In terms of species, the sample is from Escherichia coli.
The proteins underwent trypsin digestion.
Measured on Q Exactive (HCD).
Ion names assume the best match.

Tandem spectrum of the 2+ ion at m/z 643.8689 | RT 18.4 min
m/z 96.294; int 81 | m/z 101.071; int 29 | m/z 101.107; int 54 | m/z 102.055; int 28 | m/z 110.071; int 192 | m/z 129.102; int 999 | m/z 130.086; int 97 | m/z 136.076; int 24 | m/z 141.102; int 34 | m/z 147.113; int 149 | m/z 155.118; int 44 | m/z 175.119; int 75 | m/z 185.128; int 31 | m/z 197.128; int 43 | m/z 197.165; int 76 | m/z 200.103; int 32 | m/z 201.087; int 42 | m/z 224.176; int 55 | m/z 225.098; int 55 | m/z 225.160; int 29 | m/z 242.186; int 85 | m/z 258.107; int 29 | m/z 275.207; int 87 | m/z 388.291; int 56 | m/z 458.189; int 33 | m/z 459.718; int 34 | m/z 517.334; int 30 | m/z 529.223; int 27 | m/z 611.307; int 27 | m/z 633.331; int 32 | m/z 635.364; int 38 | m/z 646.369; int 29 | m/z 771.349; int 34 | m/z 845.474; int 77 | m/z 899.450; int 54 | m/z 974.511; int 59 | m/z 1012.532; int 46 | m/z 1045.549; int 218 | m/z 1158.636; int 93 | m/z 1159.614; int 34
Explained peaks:
Imm-Q 101.07
a1 101.11
Imm-E 102.06
y1-H2O 129.10
y1-NH3 130.09
y1 147.11
b2-H2O 224.18
b2-NH3 225.16
b2 242.19
y2 275.21
y3 388.29
internal EAQE 458.19
y4 517.33
y5 646.37
y7 845.47
b8 899.45
y8 974.51
b9 1012.53
y9 1045.55
y10 1158.64
Candidates:
* KLAEAQEELKK, confident, 99%
PTMs: none | Molecular formula: C56H99N15O19 | Calculated mass: 1285.7242 Da | Precursor mass error: -0.7 ppm | From protein: Protein YqjC (yqjC, P42616) | Residues the ladder does not order: A5-Q6